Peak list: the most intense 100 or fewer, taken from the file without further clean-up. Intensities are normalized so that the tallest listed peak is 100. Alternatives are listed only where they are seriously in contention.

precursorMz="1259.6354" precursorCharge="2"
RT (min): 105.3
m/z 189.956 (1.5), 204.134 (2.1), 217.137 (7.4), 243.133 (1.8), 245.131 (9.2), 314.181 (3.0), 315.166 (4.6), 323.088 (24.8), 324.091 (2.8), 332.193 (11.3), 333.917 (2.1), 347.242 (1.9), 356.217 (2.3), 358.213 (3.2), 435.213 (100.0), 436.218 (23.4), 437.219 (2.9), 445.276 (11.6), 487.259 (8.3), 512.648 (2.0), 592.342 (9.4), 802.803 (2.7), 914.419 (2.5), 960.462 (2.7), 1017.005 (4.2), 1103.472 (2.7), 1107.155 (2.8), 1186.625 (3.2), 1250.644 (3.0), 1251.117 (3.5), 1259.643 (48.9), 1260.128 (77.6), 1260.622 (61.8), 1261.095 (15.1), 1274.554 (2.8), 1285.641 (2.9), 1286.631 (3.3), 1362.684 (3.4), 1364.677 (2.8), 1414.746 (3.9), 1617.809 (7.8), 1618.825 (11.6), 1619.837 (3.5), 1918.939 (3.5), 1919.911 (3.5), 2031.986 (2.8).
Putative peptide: MILELGEDGFKEYTSNVFLQGK (firm, 99%)
PTMs: none | Elemental formula: C114H176N26O36S | Calculated monoisotopic mass: 2517.2461 Da | Precursor mass error: +4.0 ppm | Bond coverage: 11 of 21 | Source protein: Mitochondrial genome maintenance exonuclease 1 (MGME1, Q9BQP7) | Protein positions: 156-177 | Species: Homo sapiens
Matched peaks: 204.134 = y2, 332.193 = y3, 445.276 = y4, 592.342 = y5, 1285.641 = y11, 1617.809 = y14, 1918.939 = y17, 2031.986 = y18, 245.131 = b2, 358.213 = b3, 487.259 = b4, 914.419 = b16(2+), 314.181 = y3-18, 315.166 = y3-17, 217.137 = a2, 1250.644 = precursor-18(2+), 1251.117 = precursor-17(2+), 356.217 = internal ILE, 1618.825 = y14 M+1, 1619.837 = y14 M+2

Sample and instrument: Sample species: Homo sapiens. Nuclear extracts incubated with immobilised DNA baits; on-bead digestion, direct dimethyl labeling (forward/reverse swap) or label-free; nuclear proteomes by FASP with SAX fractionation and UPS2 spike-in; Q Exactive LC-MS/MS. The sample: method: label-free. Digest: trypsin. Fragmentation | HCD.